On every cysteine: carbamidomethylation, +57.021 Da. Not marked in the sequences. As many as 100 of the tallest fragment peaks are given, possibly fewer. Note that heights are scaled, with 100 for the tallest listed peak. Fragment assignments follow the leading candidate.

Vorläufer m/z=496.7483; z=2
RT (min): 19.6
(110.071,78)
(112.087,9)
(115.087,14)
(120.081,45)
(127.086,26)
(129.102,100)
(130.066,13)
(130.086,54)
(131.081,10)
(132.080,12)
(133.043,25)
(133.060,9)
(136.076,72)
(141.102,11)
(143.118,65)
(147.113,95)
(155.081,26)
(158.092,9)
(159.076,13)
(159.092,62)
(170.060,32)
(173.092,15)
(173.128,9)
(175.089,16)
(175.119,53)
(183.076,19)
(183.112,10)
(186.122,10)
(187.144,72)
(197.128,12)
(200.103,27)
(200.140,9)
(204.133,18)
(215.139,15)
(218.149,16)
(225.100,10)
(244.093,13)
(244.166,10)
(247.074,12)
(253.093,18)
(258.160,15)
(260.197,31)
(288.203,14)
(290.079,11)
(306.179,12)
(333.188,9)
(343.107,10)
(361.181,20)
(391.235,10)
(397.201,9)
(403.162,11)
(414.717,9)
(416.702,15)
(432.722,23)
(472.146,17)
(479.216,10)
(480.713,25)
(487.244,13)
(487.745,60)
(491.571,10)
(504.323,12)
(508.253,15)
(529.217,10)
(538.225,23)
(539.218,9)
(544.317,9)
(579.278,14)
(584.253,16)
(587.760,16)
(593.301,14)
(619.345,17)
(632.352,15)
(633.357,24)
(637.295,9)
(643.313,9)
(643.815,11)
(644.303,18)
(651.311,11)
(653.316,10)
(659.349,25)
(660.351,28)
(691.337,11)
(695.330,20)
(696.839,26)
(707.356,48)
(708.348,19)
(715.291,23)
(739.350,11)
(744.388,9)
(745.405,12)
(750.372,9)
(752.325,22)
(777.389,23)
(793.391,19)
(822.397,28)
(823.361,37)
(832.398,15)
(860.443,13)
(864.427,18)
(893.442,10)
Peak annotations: y1-H2O 129.102; y1 147.113; prec-H2O^2 487.745; y1-NH3 130.086; y2 260.197; b2 200.103; imm C(cam) 133.043; y5 633.357; b6-H2O 715.291; y7^2 432.722; y6 793.391; b2-NH3 183.076; y7 864.427; b4-NH3 472.146; b5-H2O 584.253; y4 504.323; int(CEL) 403.162; y3 391.235; b3-NH3 343.107; y6^2 397.201
Possible peptides:
#1 QACELMIK, 99%
Modified residues: only the fixed ones; Molecular formula: C41H73N11O13S2; Monoisotopic mass: 991.4831 Da; Error: -1.0 ppm; Bonds covered: 7 of 7; Observed mass: 991.482 Da; Order taken from the database: none

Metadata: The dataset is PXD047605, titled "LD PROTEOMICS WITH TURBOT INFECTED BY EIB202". The sample was taken from Scophthalmus maximus. Sample conditions: material: liver lipid droplets; time: 48 hours post-injection; treatment: PBS injection (control). Protease for the digest: trypsin. Fragmentation by HCD; spectra measured on Q Exactive HF.